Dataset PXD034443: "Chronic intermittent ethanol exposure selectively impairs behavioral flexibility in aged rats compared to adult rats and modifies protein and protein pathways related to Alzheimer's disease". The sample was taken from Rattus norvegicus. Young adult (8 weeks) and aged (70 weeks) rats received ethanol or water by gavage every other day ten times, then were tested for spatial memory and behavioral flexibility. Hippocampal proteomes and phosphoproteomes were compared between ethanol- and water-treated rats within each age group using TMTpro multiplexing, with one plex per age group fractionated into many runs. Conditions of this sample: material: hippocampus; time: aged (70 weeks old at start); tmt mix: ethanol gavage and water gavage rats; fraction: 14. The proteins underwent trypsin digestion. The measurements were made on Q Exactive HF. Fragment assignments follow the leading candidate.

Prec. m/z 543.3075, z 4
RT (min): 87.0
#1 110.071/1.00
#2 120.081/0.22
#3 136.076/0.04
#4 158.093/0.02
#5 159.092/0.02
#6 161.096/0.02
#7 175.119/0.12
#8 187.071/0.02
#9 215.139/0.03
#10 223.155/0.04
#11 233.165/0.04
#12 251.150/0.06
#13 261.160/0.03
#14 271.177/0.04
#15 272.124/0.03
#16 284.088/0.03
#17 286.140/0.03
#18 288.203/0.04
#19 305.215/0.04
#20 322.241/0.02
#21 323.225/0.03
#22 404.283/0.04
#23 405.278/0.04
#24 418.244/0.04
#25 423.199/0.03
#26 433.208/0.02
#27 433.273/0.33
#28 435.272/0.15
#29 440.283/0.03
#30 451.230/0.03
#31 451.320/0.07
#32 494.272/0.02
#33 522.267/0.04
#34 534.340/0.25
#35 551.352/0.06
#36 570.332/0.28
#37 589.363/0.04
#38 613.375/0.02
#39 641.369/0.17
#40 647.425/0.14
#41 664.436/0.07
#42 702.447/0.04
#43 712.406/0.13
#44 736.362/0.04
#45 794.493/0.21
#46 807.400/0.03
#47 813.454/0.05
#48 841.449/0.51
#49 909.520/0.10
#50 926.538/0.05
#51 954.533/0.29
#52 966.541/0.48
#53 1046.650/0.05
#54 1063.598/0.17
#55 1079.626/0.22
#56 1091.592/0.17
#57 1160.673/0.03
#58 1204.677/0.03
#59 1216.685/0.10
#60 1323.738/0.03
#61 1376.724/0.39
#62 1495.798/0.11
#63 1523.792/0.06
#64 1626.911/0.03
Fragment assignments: 175.119 = y1+, 288.203 = y2+, 435.272 = y3+, 534.340 = y4+, 647.425 = y5+, 794.493 = y6+, 909.520 = y7+, 966.541 = y8+, 1079.626 = y9+, 1216.685 = y10+, 433.273 = b1+, 570.332 = b2+, 641.369 = b3+, 712.406 = b4+, 841.449 = b5+, 954.533 = b6+, 1091.592 = b7+, 1204.677 = b8+, 1376.724 = b10+, 1523.792 = b11+, 158.093 = y1-NH3+, 271.177 = y2-NH3+, 418.244 = y3-NH3+, 405.278 = a1+, 613.375 = a3+, 813.454 = a5+, 926.538 = a6+, 1063.598 = a7+, 1495.798 = a11+, 223.155 = int. LH-CO, 233.165 = int. FL-CO, 251.150 = int. LH, 261.160 = int. FL, 272.124 = int. AAE, 286.140 = int. LGD, 423.199 = int. HLGD, 433.208 = int. LGDF, 451.230 = int. AELH, 110.071 = imm H, 120.081 = imm F, 305.215 = intact tag
First choice: [+304.2071]-QHAAELHLGDFLVFLR [confident]
Monoisotopic mass: 2169.2019 Da
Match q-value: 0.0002
Source protein: HECT and RLD domain containing E3 ubiquitin protein ligase family member 1 (Herc1, A0A0G2JTT6)
Organism: Rattus norvegicus
Order not shown by the fragments: none